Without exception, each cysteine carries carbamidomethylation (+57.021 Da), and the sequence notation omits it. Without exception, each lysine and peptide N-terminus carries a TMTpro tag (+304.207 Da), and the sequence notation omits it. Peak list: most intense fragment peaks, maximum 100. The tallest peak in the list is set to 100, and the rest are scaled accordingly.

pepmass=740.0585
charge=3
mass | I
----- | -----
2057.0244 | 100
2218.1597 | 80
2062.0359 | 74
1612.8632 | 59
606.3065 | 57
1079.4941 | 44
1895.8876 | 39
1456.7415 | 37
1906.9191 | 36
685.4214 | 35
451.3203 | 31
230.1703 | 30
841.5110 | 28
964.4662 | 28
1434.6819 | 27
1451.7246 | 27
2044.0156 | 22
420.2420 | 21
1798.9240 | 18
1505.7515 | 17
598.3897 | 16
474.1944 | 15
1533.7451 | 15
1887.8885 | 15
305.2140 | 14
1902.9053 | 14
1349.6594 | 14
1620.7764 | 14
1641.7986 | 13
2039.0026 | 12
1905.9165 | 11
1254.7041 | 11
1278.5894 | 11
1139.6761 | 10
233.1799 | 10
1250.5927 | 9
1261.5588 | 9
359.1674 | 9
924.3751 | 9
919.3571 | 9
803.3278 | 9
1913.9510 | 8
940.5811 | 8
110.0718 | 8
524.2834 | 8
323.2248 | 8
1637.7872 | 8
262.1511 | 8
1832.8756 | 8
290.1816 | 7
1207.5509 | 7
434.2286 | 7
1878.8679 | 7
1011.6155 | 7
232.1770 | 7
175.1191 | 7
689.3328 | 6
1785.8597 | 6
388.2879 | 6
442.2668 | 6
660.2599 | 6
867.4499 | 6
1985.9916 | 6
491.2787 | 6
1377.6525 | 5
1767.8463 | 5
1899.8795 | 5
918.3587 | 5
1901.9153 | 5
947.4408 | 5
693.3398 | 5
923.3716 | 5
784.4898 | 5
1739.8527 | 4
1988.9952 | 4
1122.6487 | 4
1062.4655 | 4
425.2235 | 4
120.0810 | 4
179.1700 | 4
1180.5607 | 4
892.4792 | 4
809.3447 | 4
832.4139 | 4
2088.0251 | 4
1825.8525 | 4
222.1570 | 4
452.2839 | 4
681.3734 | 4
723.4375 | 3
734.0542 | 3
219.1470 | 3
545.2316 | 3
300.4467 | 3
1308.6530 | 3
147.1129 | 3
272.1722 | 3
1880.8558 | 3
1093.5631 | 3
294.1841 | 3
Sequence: DADSRN[+0.9840]DQAVGVSFK
Confidence: confident
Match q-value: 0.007; Taxon: Homo sapiens
Fragment ions: [(120.0810, "imm(F)"), (305.2140, "tag ion"), (359.1674, "internal DSR"), (420.2420, "b1"), (425.2235, "b5^2"), (451.3203, "y1"), (474.1944, "internal DSRN[+0.9840]"), (491.2787, "b2"), (598.3897, "y2"), (606.3065, "b3"), (685.4214, "y3"), (689.3328, "b10^2"), (693.3398, "b4"), (734.0542, "precursor-H2O^3"), (784.4898, "y4"), (832.4139, "b5-NH3"), (841.5110, "y5"), (940.5811, "y6"), (947.4408, "b6-NH3"), (964.4662, "b6"), (1011.6155, "y7"), (1062.4655, "b7-NH3"), (1079.4941, "b7"), (1122.6487, "y8-NH3"), (1139.6761, "y8"), (1207.5509, "b8"), (1250.5927, "a9"), (1254.7041, "y9"), (1261.5588, "b9-NH3"), (1278.5894, "b9"), (1349.6594, "a10"), (1377.6525, "b10"), (1434.6819, "b11"), (1505.7515, "a12"), (1533.7451, "b12"), (1612.8632, "y12"), (1620.7764, "b13"), (1739.8527, "a14"), (1767.8463, "b14"), (1798.9240, "y14"), (2218.1597, "precursor")]

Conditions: The biological source of the sample is Homo sapiens. Digestion enzyme: trypsin. Mass spectrometer used: Q Exactive HF-X. The software merged each recognised isotope cluster into one peak at charge 1.